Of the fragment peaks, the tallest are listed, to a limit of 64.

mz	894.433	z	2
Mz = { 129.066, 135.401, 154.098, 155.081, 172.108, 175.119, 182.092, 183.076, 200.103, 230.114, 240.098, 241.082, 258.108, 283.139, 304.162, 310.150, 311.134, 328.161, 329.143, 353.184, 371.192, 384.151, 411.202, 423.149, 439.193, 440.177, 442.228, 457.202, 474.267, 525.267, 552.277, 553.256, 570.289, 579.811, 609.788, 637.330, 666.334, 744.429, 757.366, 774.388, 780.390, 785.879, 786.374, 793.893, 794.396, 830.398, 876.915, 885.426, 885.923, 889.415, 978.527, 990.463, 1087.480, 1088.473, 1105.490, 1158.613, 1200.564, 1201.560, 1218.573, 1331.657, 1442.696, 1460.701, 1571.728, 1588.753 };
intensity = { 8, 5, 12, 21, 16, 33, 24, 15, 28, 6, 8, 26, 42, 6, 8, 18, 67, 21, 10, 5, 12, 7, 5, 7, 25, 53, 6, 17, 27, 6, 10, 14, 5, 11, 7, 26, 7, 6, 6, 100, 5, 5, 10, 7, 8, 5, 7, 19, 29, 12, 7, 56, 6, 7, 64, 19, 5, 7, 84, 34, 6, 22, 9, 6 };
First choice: QAQEILDTDHYGLER
Confidence: firm
Formula: C76H118N22O28; Calculated mass: 1786.8486 Da; Intensity explained: 85%; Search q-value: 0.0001; Organism: Escherichia coli
Fragment annotation:
  175.119 y1
  304.162 y2
  474.267 y4
  637.330 y5
  774.388 y6
  889.415 y7
  990.463 y8
  1105.490 y9
  1218.573 y10
  609.788 y10 2+
  1331.657 y11
  666.334 y11 2+
  1460.701 y12
  1588.753 y13
  830.398 y14 2+
  200.103 b2
  328.161 b3
  457.202 b4
  570.289 b5
  757.366 y6-NH3
  1087.480 y9-H2O
  1088.473 y9-NH3
  1200.564 y10-H2O
  1442.696 y12-H2O
  1571.728 y13-NH3
  785.879 y13-H2O 2+
  786.374 y13-NH3 2+
  182.092 b2-H2O
  183.076 b2-NH3
  310.150 b3-H2O
  311.134 b3-NH3
  439.193 b4-H2O
  440.177 b4-NH3
  552.277 b5-H2O
  780.390 b7-H2O
  172.108 a2
  885.426 prec-H2O 2+
  885.923 prec-NH3 2+
  230.114 internal-QE-CO
  240.098 internal-QE-H2O
  258.108 internal-QE
  329.143 internal-AQE
  353.184 internal-QEI-H2O
  371.192 internal-QEI
  442.228 internal-AQEI
  1201.560 y10-H2O 13C

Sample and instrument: Organism of origin: Escherichia coli. Proteolysis: trypsin. The instrument in this experiment was Q Exactive; ions were fragmented by HCD.